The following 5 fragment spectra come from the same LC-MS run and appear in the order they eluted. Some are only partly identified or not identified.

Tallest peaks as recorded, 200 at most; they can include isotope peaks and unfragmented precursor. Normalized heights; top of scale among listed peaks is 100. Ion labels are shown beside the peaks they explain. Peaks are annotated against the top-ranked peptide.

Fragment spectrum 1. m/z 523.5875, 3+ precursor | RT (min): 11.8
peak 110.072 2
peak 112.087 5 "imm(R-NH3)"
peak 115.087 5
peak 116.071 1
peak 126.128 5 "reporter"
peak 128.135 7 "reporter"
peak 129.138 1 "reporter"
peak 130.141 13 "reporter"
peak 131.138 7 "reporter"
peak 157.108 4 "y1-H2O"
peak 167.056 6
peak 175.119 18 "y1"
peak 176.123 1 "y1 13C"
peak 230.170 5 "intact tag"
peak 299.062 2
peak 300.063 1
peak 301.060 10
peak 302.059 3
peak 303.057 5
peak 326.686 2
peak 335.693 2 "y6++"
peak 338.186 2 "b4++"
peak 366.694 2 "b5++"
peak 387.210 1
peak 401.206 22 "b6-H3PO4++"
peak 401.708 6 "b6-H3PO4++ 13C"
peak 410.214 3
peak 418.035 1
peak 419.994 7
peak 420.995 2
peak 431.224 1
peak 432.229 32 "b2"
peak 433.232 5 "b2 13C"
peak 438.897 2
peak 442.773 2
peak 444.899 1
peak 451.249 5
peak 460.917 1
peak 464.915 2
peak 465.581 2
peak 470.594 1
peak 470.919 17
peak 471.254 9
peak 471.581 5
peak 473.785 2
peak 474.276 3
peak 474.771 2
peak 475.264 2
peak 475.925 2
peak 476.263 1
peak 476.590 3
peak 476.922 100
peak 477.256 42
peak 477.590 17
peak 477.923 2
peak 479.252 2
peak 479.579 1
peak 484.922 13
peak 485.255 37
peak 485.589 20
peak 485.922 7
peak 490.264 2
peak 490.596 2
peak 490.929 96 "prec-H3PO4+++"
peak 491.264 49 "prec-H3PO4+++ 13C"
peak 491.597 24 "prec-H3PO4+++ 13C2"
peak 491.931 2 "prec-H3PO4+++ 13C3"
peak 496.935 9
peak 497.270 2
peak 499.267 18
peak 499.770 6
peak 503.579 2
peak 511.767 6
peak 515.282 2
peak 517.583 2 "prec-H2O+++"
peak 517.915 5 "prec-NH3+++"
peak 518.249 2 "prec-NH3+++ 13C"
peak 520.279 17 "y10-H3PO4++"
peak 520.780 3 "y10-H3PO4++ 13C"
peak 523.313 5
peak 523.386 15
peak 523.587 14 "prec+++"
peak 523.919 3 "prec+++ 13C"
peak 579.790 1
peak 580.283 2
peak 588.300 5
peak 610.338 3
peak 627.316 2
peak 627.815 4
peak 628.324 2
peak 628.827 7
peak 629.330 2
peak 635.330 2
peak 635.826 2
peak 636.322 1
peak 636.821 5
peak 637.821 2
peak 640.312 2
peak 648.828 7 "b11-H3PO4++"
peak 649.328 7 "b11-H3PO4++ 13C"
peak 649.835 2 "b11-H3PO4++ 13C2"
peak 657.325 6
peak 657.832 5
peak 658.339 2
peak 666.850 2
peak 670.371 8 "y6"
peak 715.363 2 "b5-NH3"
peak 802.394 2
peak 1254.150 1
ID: (tmt)-SDSRGS(ph)PQGGRR (0.90)
Error: -0.8 ppm; Protein's organism: Mus musculus

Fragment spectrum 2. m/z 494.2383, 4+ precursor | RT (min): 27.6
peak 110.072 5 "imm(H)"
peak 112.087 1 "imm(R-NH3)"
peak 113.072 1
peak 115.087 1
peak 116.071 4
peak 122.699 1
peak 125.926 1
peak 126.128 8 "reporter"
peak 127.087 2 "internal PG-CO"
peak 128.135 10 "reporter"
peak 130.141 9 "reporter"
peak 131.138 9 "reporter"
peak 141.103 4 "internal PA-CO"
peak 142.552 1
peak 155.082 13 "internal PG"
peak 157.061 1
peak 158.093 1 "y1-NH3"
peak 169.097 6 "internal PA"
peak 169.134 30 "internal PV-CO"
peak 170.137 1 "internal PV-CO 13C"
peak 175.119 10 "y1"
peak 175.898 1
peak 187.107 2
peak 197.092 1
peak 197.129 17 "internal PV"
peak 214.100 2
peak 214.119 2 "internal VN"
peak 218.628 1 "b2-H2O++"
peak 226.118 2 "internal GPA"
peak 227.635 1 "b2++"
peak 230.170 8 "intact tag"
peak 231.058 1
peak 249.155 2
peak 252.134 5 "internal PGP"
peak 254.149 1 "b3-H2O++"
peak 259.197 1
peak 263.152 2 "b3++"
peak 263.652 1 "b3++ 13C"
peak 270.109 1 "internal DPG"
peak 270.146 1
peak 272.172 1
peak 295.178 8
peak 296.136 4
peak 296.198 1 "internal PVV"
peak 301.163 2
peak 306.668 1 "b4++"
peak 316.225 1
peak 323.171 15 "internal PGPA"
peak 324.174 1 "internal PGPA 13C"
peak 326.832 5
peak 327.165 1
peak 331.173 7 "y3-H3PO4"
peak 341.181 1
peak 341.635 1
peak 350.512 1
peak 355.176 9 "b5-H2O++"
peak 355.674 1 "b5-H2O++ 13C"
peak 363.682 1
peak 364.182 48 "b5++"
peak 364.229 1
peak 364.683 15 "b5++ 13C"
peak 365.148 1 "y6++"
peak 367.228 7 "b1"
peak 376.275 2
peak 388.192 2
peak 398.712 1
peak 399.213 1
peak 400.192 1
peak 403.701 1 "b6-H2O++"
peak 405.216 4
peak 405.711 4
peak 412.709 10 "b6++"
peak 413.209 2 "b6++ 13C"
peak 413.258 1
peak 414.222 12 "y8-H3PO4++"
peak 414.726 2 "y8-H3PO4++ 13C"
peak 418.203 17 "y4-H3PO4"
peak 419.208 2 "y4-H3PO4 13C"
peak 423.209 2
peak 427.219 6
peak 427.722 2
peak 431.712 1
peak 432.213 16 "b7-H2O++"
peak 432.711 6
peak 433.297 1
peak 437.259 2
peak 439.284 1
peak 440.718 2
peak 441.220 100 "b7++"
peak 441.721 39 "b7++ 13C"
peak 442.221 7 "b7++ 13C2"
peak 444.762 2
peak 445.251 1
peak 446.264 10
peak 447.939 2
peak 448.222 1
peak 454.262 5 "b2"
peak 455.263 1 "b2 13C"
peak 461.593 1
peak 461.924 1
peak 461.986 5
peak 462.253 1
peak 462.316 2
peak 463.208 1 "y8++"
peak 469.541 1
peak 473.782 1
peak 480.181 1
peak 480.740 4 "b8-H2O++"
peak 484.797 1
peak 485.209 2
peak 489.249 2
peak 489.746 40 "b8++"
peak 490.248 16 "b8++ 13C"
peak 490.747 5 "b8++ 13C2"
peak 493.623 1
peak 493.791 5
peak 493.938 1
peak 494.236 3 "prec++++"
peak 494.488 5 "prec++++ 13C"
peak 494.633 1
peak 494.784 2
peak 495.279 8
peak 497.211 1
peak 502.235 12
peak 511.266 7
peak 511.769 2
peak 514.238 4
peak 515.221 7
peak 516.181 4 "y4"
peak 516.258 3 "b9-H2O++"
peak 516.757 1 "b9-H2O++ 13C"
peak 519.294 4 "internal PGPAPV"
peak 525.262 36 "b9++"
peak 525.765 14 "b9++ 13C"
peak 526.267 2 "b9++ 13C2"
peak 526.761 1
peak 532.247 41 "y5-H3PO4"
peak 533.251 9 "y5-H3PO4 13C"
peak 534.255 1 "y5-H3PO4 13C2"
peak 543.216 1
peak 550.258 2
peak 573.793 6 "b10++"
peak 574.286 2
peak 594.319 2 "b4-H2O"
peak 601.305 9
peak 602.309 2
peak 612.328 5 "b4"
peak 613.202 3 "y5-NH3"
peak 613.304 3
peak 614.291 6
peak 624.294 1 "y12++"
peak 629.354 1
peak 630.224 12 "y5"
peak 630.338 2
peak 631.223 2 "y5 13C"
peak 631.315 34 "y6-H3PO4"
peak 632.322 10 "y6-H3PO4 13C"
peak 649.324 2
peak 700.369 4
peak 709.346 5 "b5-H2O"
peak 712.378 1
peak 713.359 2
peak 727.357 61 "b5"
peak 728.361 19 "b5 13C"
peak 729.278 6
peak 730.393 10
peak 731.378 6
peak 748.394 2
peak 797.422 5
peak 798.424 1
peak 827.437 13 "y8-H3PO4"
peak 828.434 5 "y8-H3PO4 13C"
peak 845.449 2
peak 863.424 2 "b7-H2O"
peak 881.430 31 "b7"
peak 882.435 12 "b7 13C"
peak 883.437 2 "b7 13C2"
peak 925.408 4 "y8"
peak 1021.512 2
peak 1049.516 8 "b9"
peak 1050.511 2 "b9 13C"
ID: (tmt)-HSASDPGPAPVVNSSS(ph)R (0.65) or (tmt)-HSASDPGPAPVVNSS(ph)SR (0.30) or (tmt)-HSASDPGPAPVVNS(ph)SSR (0.05)
Protein's organism: Mus musculus

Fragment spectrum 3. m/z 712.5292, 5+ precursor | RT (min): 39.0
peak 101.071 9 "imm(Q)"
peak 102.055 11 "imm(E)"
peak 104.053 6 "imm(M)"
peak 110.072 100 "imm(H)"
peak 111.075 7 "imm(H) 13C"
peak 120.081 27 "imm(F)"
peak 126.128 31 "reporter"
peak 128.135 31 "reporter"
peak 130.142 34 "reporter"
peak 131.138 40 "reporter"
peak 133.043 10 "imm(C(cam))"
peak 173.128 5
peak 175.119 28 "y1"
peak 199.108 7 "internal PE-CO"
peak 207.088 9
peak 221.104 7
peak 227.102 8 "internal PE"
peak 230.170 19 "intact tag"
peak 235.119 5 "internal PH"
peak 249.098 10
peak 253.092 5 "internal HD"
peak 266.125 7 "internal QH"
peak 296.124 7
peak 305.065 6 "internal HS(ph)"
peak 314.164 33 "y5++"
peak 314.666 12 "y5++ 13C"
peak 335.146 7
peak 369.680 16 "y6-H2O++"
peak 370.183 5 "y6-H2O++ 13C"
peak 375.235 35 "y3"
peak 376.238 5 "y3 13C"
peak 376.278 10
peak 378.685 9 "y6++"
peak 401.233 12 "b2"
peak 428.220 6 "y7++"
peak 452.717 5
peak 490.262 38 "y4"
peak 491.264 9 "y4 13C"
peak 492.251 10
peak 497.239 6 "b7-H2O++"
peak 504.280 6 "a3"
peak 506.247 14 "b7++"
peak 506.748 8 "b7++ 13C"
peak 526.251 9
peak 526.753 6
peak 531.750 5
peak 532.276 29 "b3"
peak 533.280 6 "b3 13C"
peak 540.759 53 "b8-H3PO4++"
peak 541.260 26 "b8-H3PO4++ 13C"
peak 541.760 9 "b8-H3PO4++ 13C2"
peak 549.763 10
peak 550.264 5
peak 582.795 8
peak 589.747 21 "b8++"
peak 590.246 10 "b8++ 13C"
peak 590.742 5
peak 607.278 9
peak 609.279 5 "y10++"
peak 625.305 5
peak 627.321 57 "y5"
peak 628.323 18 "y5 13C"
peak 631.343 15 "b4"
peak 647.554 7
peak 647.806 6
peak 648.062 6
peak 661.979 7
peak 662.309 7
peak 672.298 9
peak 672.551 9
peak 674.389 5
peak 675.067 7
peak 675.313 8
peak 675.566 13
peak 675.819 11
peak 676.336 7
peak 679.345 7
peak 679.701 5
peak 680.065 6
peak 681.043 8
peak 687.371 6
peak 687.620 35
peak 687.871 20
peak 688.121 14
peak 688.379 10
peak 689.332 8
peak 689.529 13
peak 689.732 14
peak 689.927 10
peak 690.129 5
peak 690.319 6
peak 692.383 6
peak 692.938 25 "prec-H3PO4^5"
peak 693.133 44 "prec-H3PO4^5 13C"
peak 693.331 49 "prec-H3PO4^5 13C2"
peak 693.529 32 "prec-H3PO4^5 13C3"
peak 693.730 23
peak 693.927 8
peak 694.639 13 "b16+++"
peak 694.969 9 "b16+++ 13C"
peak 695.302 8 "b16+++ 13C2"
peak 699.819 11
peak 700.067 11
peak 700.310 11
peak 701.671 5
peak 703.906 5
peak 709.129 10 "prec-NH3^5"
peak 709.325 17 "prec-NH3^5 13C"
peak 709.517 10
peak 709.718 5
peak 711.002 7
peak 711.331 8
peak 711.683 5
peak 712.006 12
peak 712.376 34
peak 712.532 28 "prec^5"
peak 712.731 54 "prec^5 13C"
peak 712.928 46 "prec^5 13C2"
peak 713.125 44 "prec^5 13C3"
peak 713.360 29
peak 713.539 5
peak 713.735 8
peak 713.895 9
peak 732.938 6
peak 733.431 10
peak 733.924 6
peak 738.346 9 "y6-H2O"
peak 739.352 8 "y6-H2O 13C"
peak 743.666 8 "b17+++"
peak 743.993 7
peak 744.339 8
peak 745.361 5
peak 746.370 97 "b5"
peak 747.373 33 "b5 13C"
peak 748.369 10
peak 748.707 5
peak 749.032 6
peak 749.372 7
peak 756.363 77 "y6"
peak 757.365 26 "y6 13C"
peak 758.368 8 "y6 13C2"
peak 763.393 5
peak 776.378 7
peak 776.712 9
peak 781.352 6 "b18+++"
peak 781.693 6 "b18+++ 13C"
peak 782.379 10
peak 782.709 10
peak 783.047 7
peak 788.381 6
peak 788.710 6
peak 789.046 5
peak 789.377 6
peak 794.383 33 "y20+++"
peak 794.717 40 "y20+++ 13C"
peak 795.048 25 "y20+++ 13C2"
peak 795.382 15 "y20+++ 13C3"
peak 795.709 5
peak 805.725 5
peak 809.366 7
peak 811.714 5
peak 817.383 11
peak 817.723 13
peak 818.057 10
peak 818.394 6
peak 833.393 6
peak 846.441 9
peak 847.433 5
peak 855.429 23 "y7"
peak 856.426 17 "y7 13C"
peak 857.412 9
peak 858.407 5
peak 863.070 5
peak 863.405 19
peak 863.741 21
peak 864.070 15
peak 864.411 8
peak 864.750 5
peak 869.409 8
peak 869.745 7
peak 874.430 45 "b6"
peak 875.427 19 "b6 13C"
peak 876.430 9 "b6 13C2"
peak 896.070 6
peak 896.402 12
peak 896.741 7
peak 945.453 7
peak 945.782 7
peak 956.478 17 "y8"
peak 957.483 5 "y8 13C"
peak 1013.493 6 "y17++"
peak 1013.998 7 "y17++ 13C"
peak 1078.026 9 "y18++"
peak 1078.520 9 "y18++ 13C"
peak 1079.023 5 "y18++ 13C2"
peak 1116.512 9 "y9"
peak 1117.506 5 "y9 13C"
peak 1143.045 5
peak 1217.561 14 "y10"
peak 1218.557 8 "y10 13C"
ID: (tmt)-GNMVDQHS(ph)PEEGTRPHFITC(cam)TVEHDSIR (0.98)
Error: +2.1 ppm; Protein's organism: Mus musculus

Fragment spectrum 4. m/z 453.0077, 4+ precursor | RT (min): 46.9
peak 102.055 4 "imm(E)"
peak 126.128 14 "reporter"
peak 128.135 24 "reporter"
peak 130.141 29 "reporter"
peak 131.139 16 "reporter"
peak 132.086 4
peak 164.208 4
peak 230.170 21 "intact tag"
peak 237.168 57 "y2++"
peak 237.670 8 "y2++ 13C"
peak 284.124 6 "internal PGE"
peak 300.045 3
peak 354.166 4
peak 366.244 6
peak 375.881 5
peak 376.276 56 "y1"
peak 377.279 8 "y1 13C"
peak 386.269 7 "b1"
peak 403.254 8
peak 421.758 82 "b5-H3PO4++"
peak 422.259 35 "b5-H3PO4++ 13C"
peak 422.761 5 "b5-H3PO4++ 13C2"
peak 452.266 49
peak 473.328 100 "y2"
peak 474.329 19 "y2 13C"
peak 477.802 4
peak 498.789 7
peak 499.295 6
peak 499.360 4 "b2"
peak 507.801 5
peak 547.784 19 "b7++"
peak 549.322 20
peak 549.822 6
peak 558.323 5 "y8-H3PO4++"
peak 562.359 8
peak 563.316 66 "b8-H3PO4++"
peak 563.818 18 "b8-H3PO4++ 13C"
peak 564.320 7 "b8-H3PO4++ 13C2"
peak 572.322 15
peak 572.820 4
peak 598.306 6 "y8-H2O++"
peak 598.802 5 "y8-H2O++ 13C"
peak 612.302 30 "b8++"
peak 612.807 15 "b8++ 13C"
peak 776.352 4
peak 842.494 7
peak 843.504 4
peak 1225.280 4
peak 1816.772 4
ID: (tmt)-RIPYT(ph)PGEIPK(tmt) (0.99)
Error: +0.8 ppm; Protein's organism: Mus musculus

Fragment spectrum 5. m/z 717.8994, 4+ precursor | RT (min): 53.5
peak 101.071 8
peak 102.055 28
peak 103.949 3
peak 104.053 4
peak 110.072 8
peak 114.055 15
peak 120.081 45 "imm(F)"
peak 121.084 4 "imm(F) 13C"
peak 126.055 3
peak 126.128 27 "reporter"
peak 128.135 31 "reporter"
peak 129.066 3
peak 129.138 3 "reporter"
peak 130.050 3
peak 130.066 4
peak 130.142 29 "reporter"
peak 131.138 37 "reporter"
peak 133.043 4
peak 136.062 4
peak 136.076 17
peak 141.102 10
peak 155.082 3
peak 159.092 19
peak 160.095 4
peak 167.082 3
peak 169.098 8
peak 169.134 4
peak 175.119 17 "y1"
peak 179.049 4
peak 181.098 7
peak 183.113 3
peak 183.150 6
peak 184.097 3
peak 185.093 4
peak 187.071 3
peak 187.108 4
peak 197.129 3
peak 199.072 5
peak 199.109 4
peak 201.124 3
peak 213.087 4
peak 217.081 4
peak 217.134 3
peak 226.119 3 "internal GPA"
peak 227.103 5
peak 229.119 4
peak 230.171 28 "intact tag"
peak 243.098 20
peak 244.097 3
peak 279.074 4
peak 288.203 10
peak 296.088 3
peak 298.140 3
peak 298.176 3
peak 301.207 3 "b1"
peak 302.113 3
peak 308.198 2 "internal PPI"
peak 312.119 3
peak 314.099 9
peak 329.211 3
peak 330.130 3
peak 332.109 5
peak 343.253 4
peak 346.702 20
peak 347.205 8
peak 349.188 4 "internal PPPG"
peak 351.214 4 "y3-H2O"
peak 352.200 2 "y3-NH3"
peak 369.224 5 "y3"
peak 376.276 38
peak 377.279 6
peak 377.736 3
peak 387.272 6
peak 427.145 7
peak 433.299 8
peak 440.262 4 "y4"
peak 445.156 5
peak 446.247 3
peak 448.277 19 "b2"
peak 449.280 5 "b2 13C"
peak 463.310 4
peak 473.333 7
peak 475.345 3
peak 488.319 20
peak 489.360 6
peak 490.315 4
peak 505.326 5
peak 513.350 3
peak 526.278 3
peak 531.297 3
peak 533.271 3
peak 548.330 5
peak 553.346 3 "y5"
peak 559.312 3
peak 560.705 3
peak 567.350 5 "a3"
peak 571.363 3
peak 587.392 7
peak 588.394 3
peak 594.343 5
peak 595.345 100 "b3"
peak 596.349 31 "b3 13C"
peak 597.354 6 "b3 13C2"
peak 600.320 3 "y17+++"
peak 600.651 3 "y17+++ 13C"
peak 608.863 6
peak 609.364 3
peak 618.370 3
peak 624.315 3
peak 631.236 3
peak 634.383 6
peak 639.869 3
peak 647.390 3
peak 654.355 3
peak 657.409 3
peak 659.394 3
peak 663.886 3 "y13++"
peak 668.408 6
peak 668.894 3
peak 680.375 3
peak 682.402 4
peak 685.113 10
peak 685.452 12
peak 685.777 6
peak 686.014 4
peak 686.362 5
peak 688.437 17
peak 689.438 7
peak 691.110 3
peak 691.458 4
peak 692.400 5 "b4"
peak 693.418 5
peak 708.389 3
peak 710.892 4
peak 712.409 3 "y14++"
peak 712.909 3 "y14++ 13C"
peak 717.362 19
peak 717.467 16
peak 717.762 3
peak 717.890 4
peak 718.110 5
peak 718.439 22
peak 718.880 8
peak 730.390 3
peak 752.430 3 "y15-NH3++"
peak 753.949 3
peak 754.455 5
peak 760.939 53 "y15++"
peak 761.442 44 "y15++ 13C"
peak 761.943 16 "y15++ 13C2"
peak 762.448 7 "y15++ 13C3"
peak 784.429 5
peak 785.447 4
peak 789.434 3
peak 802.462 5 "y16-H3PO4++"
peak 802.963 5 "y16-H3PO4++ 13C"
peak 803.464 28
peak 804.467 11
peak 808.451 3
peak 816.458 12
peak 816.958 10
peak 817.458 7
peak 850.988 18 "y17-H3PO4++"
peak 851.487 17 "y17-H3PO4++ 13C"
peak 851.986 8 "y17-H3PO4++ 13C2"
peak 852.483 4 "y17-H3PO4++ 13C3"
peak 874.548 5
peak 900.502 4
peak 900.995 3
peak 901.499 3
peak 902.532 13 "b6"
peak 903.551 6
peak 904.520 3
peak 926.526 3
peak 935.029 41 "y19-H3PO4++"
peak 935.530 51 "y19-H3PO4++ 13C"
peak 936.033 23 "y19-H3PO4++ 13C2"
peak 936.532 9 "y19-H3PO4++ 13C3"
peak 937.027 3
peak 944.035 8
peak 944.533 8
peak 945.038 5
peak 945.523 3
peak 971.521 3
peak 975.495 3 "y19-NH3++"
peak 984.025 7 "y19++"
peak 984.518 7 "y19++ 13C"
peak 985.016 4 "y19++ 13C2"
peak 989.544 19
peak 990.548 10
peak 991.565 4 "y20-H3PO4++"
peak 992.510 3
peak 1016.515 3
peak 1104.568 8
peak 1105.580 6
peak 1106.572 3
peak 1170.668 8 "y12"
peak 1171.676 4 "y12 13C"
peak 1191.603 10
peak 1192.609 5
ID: (tmt)-AFFPPIPAPT(ph)PPRPPPGPATLAPPR (0.90)
Error: +8.0 ppm; Protein's organism: Mus musculus

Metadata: In terms of species, the sample is from Mus musculus. The study maps protein phosphorylation in mouse liver at day 5 after partial hepatectomy, the termination phase of liver regeneration. It compares this with control liver. Samples were TMT-labelled and pooled, fractionated by high-pH reverse-phase chromatography, and phosphopeptides were enriched before LC-MS/MS. The sample: material: liver; extract: phosphopeptides (IMAC enrichment). Cleaved with trypsin. Fragmentation by HCD; spectra measured on Q Exactive Plus.